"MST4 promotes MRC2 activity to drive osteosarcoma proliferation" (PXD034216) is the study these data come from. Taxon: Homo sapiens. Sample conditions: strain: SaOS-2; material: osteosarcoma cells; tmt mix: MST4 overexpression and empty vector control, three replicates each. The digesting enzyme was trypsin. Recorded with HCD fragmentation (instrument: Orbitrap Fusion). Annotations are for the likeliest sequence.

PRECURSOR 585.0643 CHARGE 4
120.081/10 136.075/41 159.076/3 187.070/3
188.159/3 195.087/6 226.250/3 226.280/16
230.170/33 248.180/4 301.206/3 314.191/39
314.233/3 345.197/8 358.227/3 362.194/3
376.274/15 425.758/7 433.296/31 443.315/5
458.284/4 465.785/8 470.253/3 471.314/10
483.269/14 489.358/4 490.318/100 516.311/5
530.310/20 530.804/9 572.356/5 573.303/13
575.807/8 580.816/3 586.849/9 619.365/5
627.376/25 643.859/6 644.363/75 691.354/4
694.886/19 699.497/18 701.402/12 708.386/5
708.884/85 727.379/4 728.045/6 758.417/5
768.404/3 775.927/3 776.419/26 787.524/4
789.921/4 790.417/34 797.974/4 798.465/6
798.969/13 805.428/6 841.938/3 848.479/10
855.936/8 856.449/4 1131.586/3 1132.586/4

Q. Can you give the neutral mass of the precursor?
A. The neutral mass is 2336.228 Da, from (m/z − 1.00728) × 4.

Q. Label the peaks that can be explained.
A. y1 376.274, y2 433.296, y3 490.318, y4 627.376, y4++ 314.191, y5 758.417, b1 345.197, b2 458.284, b3 573.303, b4++ 465.785, b5++ 530.310, b6++ 586.849, b7++ 644.363, b8++ 708.884, b9++ 790.417, b10++ 855.936, int. HG 195.087, imm(Y) 136.075, whole tag 230.170

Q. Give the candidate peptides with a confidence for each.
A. [+229.1629]-DLDK[+229.1629]ELDEYMHGGK[+229.1629] (prob. 0.99)

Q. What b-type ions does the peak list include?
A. b1, b2, b3, b4, b5, b6, b7, b8, b9 and b10.

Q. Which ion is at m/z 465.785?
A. mz=465.785; ion=b4++; description=the first 4 residues (DLDK), charge 2+

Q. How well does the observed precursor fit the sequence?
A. Compared with the calculated m/z (585.0645), the error amounts to -0.4 ppm.

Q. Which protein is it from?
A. Phosphorylated adapter RNA export protein (PHAX, Q9H814), residues 170 to 183.